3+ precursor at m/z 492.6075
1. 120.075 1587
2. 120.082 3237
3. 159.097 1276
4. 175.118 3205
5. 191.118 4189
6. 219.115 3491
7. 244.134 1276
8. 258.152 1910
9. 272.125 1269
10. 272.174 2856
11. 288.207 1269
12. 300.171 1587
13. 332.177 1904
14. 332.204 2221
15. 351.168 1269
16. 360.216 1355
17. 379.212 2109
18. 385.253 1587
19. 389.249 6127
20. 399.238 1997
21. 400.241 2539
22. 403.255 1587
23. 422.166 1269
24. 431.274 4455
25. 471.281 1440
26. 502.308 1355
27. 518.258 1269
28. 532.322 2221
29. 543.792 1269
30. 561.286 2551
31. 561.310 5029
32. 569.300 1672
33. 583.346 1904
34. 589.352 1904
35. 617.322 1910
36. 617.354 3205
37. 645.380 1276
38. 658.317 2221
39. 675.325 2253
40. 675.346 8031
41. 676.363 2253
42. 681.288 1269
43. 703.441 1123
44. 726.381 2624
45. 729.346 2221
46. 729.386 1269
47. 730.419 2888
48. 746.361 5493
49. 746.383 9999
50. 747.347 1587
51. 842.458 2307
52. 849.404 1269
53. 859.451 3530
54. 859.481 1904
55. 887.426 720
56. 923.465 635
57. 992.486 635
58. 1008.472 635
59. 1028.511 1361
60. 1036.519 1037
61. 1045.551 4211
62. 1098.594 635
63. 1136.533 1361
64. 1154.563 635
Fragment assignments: y1 +R at 175.118; y2 +L at 288.207; y3 +T at 389.249; y5 +GD at 561.310; y6 +N at 675.346; y7 +A at 746.383; y8 +L at 859.451; y9 +W at 1045.551; b2 +AF at 219.115; b3 +I at 332.204; b4 +V at 431.274; b5 +W at 617.354; b6 +L at 730.419; y4-NH3(2+) at 244.134; y6-NH3 at 658.317; y7-NH3 at 729.346; y8-NH3 at 842.458; y9-NH3 at 1028.511; a2 at 191.118; a5 at 589.352; int WL at 300.171; imm(F) at 120.082
Candidate: AFIVWLANGDTLR, good
Mods: none; Calculated monoisotopic mass: 1474.7932 Da; Matched intensity: 53%; Bond coverage: 10 of 12; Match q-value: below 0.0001; Source protein: Transducin beta-like protein 2 (TBL2, Q9Y4P3); Position in protein: 150-162; Measured neutral mass: 1474.801 Da; Order taken from the database: A1-F2, G9-D10

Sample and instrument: The sample comes from Homo sapiens. Cleaved with trypsin. Acquisition instrument: TripleTOF 5600.